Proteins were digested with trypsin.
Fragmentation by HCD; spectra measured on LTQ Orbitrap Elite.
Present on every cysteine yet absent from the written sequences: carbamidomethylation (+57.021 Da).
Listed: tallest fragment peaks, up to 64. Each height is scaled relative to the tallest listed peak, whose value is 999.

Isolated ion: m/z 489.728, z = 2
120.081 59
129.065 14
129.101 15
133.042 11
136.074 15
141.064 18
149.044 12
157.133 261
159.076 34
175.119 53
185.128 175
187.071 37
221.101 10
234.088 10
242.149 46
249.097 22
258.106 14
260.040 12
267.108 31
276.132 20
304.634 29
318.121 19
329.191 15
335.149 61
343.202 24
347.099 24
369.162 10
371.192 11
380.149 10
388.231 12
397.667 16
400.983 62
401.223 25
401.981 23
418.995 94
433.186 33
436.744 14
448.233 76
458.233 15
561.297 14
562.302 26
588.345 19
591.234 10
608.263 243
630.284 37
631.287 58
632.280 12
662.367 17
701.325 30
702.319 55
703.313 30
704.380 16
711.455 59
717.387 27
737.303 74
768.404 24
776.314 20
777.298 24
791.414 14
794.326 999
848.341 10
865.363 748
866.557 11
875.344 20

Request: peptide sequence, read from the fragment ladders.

From precursor m/z 489.728 and charge 2+, the neutral mass comes to 977.441 Da.

y series, C-terminal residue first, counted from water plus a proton (19.018):
y1 175.119: +156.101 = R
y2 335.149: +160.030 = C(+57.02)
y3 448.233: +113.084 = L/I
y4 608.263: +160.030 = C(+57.02)
y5 737.303: +129.040 = E
y6 794.326: +57.023 = G
y7 865.363: +71.037 = A
What is left from the last y ion to MH+: 113.09 = L/I

With a proton (1.007) as the starting point, the b ladder from the N-terminus reads:
b2 185.128: +184.121 = possibly A + L/I
b3 242.149: +57.021 = G
b4 371.192: +129.043 = E

Answer: the peptide is IAGECLCR, with calculated mass 977.442 Da. Note that the steps do not separate L from I.

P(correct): 99%
Fragment annotation:
129.065  internal AG
133.042  imm(C(cam))
157.133  a2
159.076  internal GE-CO
175.119  y1
185.128  b2
187.071  internal GE
242.149  b3
258.106  internal AGE
304.634  y4(2+)
318.121  y2-NH3
335.149  y2
347.099  internal GEC
371.192  b4
397.667  y6(2+)
433.186  y7(2+)
448.233  y3
591.234  y4-NH3
608.263  y4
737.303  y5
776.314  y6-H2O
777.298  y6-NH3
794.326  y6
848.341  y7-NH3
865.363  y7